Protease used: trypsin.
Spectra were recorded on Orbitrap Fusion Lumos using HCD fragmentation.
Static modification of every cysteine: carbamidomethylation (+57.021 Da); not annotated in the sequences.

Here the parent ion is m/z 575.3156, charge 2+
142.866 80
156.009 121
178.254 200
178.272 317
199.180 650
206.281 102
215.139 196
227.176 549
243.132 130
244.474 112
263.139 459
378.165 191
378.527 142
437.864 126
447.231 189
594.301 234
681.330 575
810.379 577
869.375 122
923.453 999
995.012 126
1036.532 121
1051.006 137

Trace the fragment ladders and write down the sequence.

Precursor record: m/z 575.3156 | charge 2+ | neutral mass 1148.617 Da.

Beginning at water plus a proton (19.018), read the y ions from the C-terminus:
y ion 447.231: +428.213 = an open gap
y ion 594.301: +147.070 = F
y ion 681.330: +87.029 = S
y ion 810.379: +129.049 = E
y ion 923.453: +113.074 = L/I
y ion 1036.532: +113.079 = L/I
Between the last y ion and the whole peptide (MH+): 113.09 = L/I

From these steps alone: LLLESF{428.213}. L stands for leucine or isoleucine, which have the same mass.

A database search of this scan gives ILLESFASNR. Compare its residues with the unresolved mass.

428.213: ASNR, 428.213 by calculation
The whole peptide comes to 1148.619 Da, against 1148.617 measured.

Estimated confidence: firm, 99%
Fragment annotation:
447.231,y_4+
594.301,y_5+
681.330,y_6+
810.379,y_7+
923.453,y_8+
1036.532,y_9+
227.176,b_2+
199.180,a_2+
215.139,internal-LE-CO
243.132,internal-LE